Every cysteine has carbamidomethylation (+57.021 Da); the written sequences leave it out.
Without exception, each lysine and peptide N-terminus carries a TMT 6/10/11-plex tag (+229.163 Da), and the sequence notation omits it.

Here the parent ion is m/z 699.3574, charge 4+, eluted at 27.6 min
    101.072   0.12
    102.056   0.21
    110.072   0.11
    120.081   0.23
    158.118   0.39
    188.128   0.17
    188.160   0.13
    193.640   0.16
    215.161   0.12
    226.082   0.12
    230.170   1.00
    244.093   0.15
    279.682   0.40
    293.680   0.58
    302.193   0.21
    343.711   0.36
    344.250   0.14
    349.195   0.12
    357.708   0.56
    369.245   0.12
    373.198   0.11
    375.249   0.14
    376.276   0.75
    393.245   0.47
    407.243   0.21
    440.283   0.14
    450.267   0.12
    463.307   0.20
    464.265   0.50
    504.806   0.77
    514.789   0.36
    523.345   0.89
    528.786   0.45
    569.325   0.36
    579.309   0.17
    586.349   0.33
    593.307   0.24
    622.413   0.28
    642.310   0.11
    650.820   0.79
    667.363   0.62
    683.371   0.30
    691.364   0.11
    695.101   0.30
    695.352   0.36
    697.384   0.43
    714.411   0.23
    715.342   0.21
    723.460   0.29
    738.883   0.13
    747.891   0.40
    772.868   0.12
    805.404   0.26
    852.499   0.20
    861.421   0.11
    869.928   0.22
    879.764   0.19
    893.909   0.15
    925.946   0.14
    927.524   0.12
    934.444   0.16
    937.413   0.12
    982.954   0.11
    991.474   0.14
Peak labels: 376.276 is y1 | 523.345 is y2 | 622.413 is y3 | 723.460 is y4 | 852.499 is y5 | 504.806 is y6^2+ | 683.371 is y9^2+ | 747.891 is y10^2+ | 805.404 is y11^2+ | 869.928 is y12^2+ | 934.444 is y13^2+ | 991.474 is y14^2+ | 193.640 is b1^2+ | 586.349 is b3 | 293.680 is b3^2+ | 714.411 is b4 | 357.708 is b4^2+ | 407.243 is b5^2+ | 927.524 is b6 | 464.265 is b6^2+ | 528.786 is b7^2+ | 593.307 is b8^2+ | 650.820 is b9^2+ | 715.342 is b10^2+ | 893.909 is b13^2+ | 738.883 is y10-18^2+ | 861.421 is y12-17^2+ | 982.954 is y14-17^2+ | 440.283 is b2-17 | 569.325 is b3-17 | 697.384 is b4-17 | 349.195 is b4-17^2+ | 642.310 is b9-17^2+ | 695.101 is parent-17^4+ | 226.082 is int NE-18 | 244.093 is int NE | 101.072 is imm(Q) | 102.056 is imm(E) | 120.081 is imm(F) | 230.170 is tag ion | 695.352 is parent-17^4+ isotope
Candidate peptides: {"RAEQVNEEDENQDRETVFK": "99%"}
Formula: C111[13C]8H190N32[15N]2O43
Calculated monoisotopic mass: 2793.3935 Da
Error: +2.5 ppm
Protein's organism: Mus musculus

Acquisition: Origin (species): Mus musculus. Sample conditions: strain: C57BL/6 background; material: tibialis anterior muscle; health: mixed: healthy and Duchenne muscular dystrophy models; time: 16 weeks of age; multiplexed genotypes: wild type, mdx, mdx52 (3 mice each); fraction: IEF fraction 37. Digested with trypsin. MS/MS on Q Exactive, fragmentation by HCD.